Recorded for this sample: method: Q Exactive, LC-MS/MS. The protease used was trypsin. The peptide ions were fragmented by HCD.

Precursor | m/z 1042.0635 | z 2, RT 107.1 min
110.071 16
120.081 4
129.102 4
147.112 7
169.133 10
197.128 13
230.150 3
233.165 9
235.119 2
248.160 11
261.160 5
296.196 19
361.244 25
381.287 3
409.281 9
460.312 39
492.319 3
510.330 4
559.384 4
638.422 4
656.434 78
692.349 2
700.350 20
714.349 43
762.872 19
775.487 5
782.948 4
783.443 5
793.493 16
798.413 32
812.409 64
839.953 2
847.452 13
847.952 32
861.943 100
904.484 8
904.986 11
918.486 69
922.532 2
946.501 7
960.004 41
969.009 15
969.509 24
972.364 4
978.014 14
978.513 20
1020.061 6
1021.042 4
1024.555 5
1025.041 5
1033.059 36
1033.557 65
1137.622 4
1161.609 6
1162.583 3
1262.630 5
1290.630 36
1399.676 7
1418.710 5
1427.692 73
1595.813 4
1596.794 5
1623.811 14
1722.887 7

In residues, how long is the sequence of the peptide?
The peptide has 18 residues.

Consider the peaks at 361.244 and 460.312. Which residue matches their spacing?
The interval measures 99.068 and matches valine (V), residue mass 99.068.

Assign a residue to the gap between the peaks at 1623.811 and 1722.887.
Delta = 99.076; match: valine (V) (residue mass 99.068).

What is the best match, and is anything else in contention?
FLEEATRVSQEHPVVLTK 0.99

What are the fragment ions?
b15++	861.943
y6	656.434
b12	1427.692
b16++	918.486
precursor-NH3++	1033.557
b14++	812.409
b12++	714.349
b17-H2O++	960.004
y4	460.312
precursor-H2O++	1033.059
b11	1290.630
y3	361.244
b17++ M+1	969.509
PVV internal	296.196
b13++	762.872
y7	793.493
imm(H)	110.071
b17++	969.009
b14	1623.811
PV internal	197.128
y2	248.160
PV-CO internal	169.133
a2	233.165
PVVL internal	409.281
b15	1722.887
b8	946.501
y1	147.112
y7-H2O	775.487
a11	1262.630
b2	261.160
y14++ M+1	783.443
y6-H2O	638.422
y1-H2O	129.102
imm(F)	120.081
y10	1137.622
y14++	782.948
a14	1595.813
PVVLT internal	510.330
y5	559.384
y2-H2O	230.150
HP internal	235.119
y8	922.532

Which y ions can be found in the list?
y1, y2, y3, y4, y5, y6, y7, y8, y10 and y14.

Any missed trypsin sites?
1, C-terminal to R7.

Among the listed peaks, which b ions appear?
b2, b8, b11, b12, b13, b14, b15, b16 and b17.

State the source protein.
Carbamoyl-phosphate synthase [ammonia], mitochondrial (CPS1, P31327), residues 1151 to 1168.